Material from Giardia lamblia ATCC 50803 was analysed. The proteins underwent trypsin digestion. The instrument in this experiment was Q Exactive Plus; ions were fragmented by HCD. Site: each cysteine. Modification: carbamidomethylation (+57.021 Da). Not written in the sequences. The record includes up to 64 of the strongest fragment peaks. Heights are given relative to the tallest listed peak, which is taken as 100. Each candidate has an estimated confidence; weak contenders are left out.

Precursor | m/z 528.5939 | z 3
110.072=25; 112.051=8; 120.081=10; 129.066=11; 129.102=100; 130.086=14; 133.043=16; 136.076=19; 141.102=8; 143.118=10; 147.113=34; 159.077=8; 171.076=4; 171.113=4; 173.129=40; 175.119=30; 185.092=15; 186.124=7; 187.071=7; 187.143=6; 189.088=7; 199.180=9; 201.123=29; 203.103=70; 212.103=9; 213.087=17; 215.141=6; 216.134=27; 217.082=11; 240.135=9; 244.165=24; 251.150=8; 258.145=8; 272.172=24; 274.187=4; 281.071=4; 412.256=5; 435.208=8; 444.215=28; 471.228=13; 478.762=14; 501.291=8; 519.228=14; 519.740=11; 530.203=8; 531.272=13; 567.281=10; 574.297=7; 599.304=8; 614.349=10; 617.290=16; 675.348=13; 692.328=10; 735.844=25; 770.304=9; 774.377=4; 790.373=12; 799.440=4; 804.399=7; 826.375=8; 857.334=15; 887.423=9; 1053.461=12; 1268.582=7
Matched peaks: 203.10: y2, 614.35: y6, 799.44: y8, 599.30: y12++, 692.33: y14++, 735.84: y15++, 201.12: b2, 258.15: b3, 185.09: y2-H2O, 240.14: b3-H2O, 173.13: a2, 412.26: int(PVSK), 110.07: imm H
Hits:
  ISGESSSHNAPVSKPS [90%]
Theoretical neutral mass: 1582.7587 Da | Precursor error: +0.7 ppm | Share of listed intensity explained: 27% | Bond coverage: 7 of 15 | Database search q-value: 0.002 | Termini: one end was not made by the enzyme | Stretches of unproven order: S5-H8, N9-A10, P11-K14, P15-S16